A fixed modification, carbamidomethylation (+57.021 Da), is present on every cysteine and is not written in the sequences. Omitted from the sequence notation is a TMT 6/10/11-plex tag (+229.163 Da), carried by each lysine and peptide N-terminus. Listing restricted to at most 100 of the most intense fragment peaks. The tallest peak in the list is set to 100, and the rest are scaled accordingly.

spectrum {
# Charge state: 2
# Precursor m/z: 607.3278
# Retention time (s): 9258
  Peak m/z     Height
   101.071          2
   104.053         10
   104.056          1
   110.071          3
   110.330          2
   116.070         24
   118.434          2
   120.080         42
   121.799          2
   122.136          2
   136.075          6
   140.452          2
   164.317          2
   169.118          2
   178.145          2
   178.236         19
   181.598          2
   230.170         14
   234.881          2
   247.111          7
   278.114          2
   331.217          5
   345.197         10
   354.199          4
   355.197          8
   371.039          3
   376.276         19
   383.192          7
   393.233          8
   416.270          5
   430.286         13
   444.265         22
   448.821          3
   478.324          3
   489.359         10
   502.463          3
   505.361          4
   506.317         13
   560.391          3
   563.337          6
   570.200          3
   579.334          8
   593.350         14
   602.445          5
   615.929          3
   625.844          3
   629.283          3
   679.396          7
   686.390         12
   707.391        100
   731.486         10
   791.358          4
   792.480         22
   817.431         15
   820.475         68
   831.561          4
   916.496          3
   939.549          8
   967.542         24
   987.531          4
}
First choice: TVYNIFMP, near certain
Mods: only the fixed ones | Elemental formula: C55[13C]4H89N10[15N]O14S | Theoretical neutral mass: 1212.6416 Da | Share of listed intensity explained: 59% | Bonds covered: 7 of 7 | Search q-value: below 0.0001 | Measured neutral mass: 1212.641 Da
Labelled peaks: immonium M at 104.05, y1 at 116.07, immonium F at 120.08, immonium Y at 136.08, cleaved tag at 230.17, y2 at 247.11, int. YN at 278.11, b1 at 331.22, b2 at 430.29, b3 at 593.35, a4 at 679.40, b4 at 707.39, a5 at 792.48, b5 at 820.48, a6 at 939.55, b6 at 967.54

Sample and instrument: The sample was obtained from Felis catus. The peptides result from digestion with trypsin. Instrument of acquisition: Orbitrap Fusion Lumos.